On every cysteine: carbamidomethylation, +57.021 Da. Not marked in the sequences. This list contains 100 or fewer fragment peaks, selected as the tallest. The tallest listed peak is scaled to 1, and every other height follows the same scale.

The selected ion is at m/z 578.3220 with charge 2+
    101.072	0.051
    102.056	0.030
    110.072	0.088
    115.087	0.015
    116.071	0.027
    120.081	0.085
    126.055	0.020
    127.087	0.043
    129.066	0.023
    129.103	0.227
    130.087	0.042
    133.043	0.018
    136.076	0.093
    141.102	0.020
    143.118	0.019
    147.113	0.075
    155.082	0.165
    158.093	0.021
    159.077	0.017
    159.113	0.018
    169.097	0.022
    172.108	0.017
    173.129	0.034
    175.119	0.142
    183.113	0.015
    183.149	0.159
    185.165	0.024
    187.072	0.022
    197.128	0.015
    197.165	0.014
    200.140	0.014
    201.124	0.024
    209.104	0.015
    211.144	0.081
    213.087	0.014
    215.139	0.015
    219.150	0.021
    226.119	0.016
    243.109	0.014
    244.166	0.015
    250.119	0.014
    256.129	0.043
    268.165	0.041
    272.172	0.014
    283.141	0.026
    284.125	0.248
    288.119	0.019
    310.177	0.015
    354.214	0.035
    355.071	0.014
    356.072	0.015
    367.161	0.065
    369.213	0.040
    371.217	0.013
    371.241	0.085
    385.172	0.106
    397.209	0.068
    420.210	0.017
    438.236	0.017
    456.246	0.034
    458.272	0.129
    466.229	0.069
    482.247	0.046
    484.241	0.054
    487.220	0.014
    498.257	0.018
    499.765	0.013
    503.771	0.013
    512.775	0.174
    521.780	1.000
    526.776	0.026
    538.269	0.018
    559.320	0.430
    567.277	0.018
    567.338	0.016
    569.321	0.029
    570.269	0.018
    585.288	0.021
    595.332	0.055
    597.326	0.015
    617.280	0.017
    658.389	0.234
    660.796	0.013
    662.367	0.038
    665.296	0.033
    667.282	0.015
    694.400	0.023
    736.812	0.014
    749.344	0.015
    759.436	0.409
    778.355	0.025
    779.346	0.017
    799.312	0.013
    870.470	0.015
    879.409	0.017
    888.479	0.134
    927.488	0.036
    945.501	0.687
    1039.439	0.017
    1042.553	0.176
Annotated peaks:
| m/z | ion |
|---|---|
| 175.119 | y1+ |
| 371.241 | y3+ |
| 458.272 | y4+ |
| 559.320 | y5+ |
| 658.389 | y6+ |
| 759.436 | y7+ |
| 888.479 | y8+ |
| 945.501 | y9+ |
| 1042.553 | y10+ |
| 521.780 | y10++ |
| 211.144 | b2+ |
| 268.165 | b3+ |
| 397.209 | b4+ |
| 498.257 | b5+ |
| 597.326 | b6+ |
| 158.093 | y1-NH3+ |
| 354.214 | y3-NH3+ |
| 371.217 | y7-H2O++ |
| 870.470 | y8-H2O+ |
| 927.488 | y9-H2O+ |
| 512.775 | y10-H2O++ |
| 183.149 | a2+ |
| 369.213 | a4+ |
| 569.321 | p-H2O++ |
| 127.087 | int. PG-CO |
| 155.082 | int. PG |
| 159.077 | int. GE-CO |
| 173.129 | int. TV-CO |
| 183.113 | int. TV-H2O |
| 187.072 | int. GE |
| 197.128 | int. PV |
| 201.124 | int. TV |
| 284.125 | int. PGE |
| 288.119 | int. GET |
| 385.172 | int. PGET |
| 484.241 | int. PGETV |
| 585.288 | int. PGETVT |
| 102.056 | E immonium |
Ranked matches: {"LPGETVTSPVR": "very high"}
Modifications: none; Molecular formula: C50H86N14O17; Precursor mass error: -0.1 ppm; Matched intensity: 73%; Source protein: MICAL-like protein 2 (MICALL2, Q8IY33); Position in protein: 719-729; Protein's organism: Homo sapiens

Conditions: This sample is of Homo sapiens origin. Conditions of this sample: material: bladder tissue; method: LC-MS/MS, Q Exactive HF. Fragmentation was done with HCD.